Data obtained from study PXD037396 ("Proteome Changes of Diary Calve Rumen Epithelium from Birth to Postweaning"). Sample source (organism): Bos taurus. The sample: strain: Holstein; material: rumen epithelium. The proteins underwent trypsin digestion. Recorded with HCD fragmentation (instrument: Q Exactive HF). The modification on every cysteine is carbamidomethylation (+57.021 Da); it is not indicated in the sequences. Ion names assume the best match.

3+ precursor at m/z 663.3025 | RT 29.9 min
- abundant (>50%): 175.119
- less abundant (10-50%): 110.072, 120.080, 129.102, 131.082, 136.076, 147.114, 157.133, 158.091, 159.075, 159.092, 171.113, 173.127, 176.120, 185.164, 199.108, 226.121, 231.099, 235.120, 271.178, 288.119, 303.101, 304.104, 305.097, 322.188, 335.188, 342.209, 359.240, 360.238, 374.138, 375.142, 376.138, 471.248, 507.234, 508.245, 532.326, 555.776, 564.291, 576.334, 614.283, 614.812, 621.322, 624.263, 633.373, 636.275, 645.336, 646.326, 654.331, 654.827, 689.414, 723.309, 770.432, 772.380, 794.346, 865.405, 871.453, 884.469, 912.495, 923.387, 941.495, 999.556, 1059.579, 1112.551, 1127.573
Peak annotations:
imm(H): 110.072
y(1)-NH3: 158.091
y(1): 175.119
int. EAS: 288.119
y(4): 507.234
y(5): 636.275
y(6): 723.309
y(7): 794.346
b(7): 865.405
y(8): 923.387
Proposed peptides:
1. LQHELEDVTEASESMNR - high, 99%
Elemental formula: C80H130N24O33S | Calculated monoisotopic mass: 1986.8953 Da | Precursor mass error: -4.8 ppm | Intensity explained: 24% | Bonds covered: 7 of 16 | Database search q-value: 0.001 | Protein: Myosin heavy chain 14 (MYH14, A0AAA9S4Q7) | Residues: 2015-2031 | Species: Bos taurus | Measured neutral mass: 1986.886 Da